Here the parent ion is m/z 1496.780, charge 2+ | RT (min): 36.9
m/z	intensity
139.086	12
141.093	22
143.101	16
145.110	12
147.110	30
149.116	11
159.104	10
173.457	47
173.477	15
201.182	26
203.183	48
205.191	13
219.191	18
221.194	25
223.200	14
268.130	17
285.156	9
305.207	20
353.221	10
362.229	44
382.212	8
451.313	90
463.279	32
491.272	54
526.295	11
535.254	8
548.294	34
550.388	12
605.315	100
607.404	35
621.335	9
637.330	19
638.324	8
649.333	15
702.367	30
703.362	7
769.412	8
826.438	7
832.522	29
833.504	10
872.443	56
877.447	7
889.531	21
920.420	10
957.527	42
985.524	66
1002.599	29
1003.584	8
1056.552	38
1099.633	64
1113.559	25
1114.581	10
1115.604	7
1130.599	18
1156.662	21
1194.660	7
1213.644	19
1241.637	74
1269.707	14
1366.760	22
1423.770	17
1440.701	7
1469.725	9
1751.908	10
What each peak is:
451.313  y1
550.388  y2
607.404  y3
832.522  y5
889.531  y6
1002.599  y7
1099.633  y8
1156.662  y9
1269.707  y10
1366.760  y11
1423.770  y12
1751.908  y16
362.229  b1
491.272  b2
548.294  b3
605.315  b4
702.367  b5
872.443  b7
985.524  b8
1056.552  b9
1113.559  b10
1241.637  b11
463.279  a2
957.527  a8
1213.644  a11
268.130  internal GPP[+15.9949]
285.156  internal QGV
Hits: {"[+304.2054]-GEGGPP[+15.9949]GIAGQP[+15.9949]GGTGPP[+15.9949]GPP[+15.9949]GPQGVK[+304.2054]": 0.70}

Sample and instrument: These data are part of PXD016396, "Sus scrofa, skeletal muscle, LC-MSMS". The sample originates from Sus scrofa domesticus. Recorded for this sample: run type: fraction series; strain: Duroc x Landrace x Large White crossbred; material: longissimus dorsi skeletal muscle; multiplexed diets: control (1.31% lysine), lysine deficiency (0.83% lysine), lysine rescue, pooled reference; fraction: 12. The peptides come from proteins digested with trypsin. Tandem mass spectra were obtained on Orbitrap Fusion by means of HCD fragmentation.